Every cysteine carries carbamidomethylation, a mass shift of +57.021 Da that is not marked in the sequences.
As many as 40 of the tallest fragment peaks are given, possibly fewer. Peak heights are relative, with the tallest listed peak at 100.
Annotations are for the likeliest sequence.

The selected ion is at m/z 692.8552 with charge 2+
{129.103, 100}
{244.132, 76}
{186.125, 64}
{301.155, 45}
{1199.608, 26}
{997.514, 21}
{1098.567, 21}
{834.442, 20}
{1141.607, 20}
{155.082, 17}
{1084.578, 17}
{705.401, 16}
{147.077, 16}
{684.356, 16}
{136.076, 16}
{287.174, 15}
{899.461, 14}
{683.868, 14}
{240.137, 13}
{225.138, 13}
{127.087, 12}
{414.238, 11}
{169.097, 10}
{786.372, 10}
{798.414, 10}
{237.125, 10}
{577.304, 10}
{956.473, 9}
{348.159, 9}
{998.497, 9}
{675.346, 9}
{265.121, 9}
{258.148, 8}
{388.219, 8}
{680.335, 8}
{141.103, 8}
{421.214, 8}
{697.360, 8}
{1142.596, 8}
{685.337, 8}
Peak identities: 127.087 is internal GP-CO, 136.076 is imm. Y, 147.077 is y1, 155.082 is internal GP, 169.097 is b2-NH3, 186.125 is b2, 237.125 is internal TY-CO, 240.137 is internal EK-H2O, 244.132 is y2, 258.148 is internal EK, 265.121 is internal TY, 287.174 is b3, 301.155 is y3, 388.219 is b4, 414.238 is y4, 421.214 is internal YEK, 577.304 is y5, 680.335 is b6, 683.868 is p-H2O^2+, 684.356 is p-NH3^2+, 705.401 is y6, 834.442 is y7, 997.514 is y8, 1084.578 is b9, 1098.567 is y9, 1141.607 is b10, 1199.608 is y10
Best hit: GKTTYEKYLGPQ
Confidence: secure
Mods: none; Formula: C63H97N15O20; Calculated monoisotopic mass: 1383.7034 Da; Bonds covered: 10 of 11; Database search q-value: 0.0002; Species: Homo sapiens

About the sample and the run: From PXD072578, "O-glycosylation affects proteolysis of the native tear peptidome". Taxon: Homo sapiens. Endogenous (native) tear fluid peptides were profiled to characterise circulating O-glycopeptides and how O-glycan proximity affects proteolytic cleavage. Tear fluid from two individual donors and one pooled sample was analysed label-free without enzymatic digestion. Recorded for this sample: material: tear fluid; extract: endogenous peptides (10 kDa filtrate). Protease digestion: not performed. Setup: Orbitrap Eclipse, HCD.